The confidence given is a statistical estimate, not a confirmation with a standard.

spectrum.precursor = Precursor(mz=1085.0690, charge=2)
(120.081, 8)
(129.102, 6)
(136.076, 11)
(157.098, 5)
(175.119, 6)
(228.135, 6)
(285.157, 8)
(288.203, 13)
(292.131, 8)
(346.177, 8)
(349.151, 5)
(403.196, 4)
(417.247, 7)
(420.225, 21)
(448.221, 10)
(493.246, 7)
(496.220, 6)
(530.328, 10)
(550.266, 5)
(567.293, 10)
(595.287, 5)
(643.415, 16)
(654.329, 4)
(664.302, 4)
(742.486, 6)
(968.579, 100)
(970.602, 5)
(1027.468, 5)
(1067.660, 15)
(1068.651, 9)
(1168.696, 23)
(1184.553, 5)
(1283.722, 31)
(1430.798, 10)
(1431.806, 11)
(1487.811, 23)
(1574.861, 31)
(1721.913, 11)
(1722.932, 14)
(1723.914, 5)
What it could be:
1) GVAGYFSGFDTVPEVILEIR	99%
Molecular formula: C101H153N23O30
Intensity explained: 73%
Residues the ladder does not order: G1-V2, T11-V12, P13-E14
Peak identities:
- y(8), 968.579
- y(11), 1283.722
- y(10), 1168.696
- y(13), 1487.811
- a(5), 420.225
- y(5), 643.415
- y(2), 288.203
- immonium Y, 136.076
- y(15), 1721.913
- y(12)+i, 1431.806
- a(6), 567.293
- b(5), 448.221
- y(4), 530.328
- y(12), 1430.798
- b(4), 285.157
- AGY internal, 292.131
- immonium F, 120.081
- y(3), 417.247
- a(2), 129.102
- y(6), 742.486
- y(1), 175.119
- b(3), 228.135
- b(6), 595.287
- b(2), 157.098

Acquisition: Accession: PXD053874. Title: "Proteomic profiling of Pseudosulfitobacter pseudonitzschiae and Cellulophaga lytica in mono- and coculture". Species listed for the study: Cellulophaga lytica and Pseudosulfitobacter pseudonitzschiae. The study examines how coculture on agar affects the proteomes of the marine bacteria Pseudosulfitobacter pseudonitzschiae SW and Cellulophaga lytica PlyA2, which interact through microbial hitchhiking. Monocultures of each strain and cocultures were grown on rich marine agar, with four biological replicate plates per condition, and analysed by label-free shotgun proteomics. The sample: material: cells from agar colonies; medium: RMAR agar (1.2% agar). Protein cleavage by trypsin. Spectra were acquired by HCD fragmentation; the instrument was Orbitrap Exploris 480.